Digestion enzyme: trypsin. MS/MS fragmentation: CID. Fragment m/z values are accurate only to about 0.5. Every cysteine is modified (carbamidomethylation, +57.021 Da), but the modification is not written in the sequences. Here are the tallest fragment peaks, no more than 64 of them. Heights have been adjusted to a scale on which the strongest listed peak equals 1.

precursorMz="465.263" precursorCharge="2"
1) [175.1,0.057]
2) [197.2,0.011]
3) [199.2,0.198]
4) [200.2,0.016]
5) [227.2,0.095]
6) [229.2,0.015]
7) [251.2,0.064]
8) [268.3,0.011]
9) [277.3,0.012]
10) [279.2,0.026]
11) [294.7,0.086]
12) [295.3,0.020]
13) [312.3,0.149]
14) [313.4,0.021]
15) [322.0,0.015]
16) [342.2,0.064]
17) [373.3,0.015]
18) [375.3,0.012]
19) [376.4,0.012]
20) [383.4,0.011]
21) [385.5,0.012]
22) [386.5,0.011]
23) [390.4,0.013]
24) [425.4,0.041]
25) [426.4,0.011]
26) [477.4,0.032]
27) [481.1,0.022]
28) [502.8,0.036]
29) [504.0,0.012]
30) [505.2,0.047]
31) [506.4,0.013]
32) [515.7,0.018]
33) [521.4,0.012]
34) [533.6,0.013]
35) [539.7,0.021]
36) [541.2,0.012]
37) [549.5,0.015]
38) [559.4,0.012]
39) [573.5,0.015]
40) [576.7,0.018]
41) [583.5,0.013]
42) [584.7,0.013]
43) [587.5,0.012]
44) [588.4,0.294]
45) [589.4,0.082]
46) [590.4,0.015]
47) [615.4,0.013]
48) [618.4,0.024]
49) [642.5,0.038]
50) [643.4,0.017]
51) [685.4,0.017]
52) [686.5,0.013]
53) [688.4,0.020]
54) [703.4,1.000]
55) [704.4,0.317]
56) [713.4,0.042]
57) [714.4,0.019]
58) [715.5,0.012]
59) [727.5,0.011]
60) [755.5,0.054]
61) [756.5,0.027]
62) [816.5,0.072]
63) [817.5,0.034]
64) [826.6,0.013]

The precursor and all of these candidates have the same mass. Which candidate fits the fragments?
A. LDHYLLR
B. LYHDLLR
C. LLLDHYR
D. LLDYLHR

The answer is D, LLDYLHR. b and y ions with a match: 6 for A, 6 for B, 7 for C and 12 for D.

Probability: 99%
Ion assignments: 703.4 y5; 704.4 y5 13C; 588.4 y4; 199.2 a2; 312.3 y2; 227.2 b2; 294.7 y4 2+; 589.4 y4 13C; 816.5 y6; 342.2 b3; 175.1 y1; 755.5 b6; 505.2 b4; 425.4 y3; 817.5 y6 13C; 477.4 a4; 756.5 b6 13C; 618.4 b5; 506.4 b4 13C; 426.4 y3 13C